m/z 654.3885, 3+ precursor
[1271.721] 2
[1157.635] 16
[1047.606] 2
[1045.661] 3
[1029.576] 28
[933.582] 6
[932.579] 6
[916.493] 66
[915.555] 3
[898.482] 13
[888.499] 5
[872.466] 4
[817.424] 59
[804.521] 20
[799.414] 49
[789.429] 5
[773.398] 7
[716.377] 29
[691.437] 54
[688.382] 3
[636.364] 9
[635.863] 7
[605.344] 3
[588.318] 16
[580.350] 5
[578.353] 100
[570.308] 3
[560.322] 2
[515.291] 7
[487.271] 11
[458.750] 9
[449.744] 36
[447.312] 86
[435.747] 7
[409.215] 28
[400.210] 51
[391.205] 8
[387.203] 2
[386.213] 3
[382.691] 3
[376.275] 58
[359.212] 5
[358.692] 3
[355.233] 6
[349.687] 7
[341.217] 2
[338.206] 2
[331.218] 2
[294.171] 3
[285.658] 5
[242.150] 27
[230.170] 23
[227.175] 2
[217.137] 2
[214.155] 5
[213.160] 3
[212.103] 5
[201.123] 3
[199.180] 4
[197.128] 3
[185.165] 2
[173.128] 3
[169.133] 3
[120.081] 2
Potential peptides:
#1 (+229.16)-EQTQTVLQLLMAK(+229.16) - high
Modified residues: a TMT 6/10/11-plex tag on the N-terminus and a TMT 6/10/11-plex tag on K13 | Formula: C81[13C]8H155N19[15N]2O25S | Theoretical neutral mass: 1960.1433 Da | Precursor mass error: +0.2 ppm | Bond coverage: 12 of 12 | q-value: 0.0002 | From protein: E3 ubiquitin-protein ligase listerin (Ltn1, Q9VW09) | Residues: 129-141 | Organism: Drosophila melanogaster | Stretches of unproven order: none
Ion assignments:
376.275: y1
447.312: y2
578.353: y3
691.437: y4
804.521: y5
932.579: y6
1045.661: y7
359.212: b1
487.271: b2
588.318: b3
716.377: b4
817.424: b5
916.493: b6
1029.576: b7
1157.635: b8
915.555: y6-NH3
570.308: b3-H2O
799.414: b5-H2O
898.482: b6-H2O
331.218: a1
560.322: a3
688.382: a4
789.429: a5
888.499: a6
173.128: int(TV-CO)
185.165: int(VL-CO)
199.180: int(LL-CO)
201.123: int(TV)
213.160: int(VL)
214.155: int(LQ-CO)
227.175: int(LL)
242.150: int(LQ)
341.217: int(VLQ)
355.233: int(LQL)
230.170: cleaved tag
933.582: y6 iso1

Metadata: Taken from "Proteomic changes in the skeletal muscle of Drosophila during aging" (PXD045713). Sample organism: Drosophila melanogaster. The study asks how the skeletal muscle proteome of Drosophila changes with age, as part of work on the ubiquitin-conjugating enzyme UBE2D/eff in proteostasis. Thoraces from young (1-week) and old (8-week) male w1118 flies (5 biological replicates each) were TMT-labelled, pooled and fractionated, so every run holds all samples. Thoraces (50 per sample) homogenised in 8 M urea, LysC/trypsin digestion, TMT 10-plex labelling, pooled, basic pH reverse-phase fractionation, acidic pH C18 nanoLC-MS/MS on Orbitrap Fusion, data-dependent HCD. Recorded for this sample: run type: fraction series; strain: w1118; material: thorax (skeletal muscle), male; mixed conditions: age 1 week and 8 weeks; fraction: 12. The protein sample was treated with trypsin for digestion. Instrument: Orbitrap Fusion, HCD.